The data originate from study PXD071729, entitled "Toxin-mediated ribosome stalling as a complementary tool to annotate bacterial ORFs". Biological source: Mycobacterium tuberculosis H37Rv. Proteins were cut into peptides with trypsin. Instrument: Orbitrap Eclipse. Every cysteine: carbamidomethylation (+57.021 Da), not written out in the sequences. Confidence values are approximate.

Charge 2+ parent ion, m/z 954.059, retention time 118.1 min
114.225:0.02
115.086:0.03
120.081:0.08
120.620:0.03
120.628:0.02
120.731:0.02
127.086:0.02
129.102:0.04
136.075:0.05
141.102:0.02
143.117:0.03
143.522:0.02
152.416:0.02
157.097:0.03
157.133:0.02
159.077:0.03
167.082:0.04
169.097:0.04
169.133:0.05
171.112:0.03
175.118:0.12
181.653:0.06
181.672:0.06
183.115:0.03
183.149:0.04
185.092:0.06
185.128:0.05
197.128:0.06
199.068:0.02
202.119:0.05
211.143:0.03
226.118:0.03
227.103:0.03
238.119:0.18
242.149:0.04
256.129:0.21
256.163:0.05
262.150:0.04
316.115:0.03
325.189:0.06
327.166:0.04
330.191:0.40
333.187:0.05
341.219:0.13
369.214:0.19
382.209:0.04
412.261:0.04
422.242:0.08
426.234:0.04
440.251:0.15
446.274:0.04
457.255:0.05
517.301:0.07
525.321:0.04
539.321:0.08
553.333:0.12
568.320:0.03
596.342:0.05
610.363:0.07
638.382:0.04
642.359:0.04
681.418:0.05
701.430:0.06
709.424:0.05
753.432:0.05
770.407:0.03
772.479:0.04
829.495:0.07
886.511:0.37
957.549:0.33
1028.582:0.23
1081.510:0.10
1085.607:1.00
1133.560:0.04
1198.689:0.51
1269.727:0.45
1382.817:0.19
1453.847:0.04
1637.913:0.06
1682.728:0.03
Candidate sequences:
  IGVPSALALGAAGGALAALASR - near certain, 99%
Share of listed intensity explained: 69%
Cleavages seen: 18 of 21
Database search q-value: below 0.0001
Protein's organism: Mycobacterium tuberculosis
Residues the ladder does not order: I1-G2, P4-S5, L16-A17
Labelled peaks:
* 175.118 = y1
* 262.150 = y2
* 333.187 = y3
* 446.274 = y4
* 517.301 = y5
* 701.430 = y7
* 772.479 = y8
* 829.495 = y9
* 886.511 = y10
* 957.549 = y11
* 1028.582 = y12
* 1085.607 = y13
* 1198.689 = y14
* 1269.727 = y15
* 1382.817 = y16
* 1453.847 = y17
* 1637.913 = y19
* 171.112 = b2
* 638.382 = b7
* 709.424 = b8
* 143.117 = a2
* 129.102 = internal GV-CO
* 157.097 = internal GV
* 157.133 = internal AL-CO
* 159.077 = internal SA
* 167.082 = internal PS-H2O
* 169.133 = internal VP-CO
* 185.092 = internal PS
* 185.128 = internal AL
* 197.128 = internal VP
* 238.119 = internal PSA-H2O
* 242.149 = internal ALG
* 256.129 = internal PSA
* 369.214 = internal PSAL
* 440.251 = internal PSALA
* 553.333 = internal PSALAL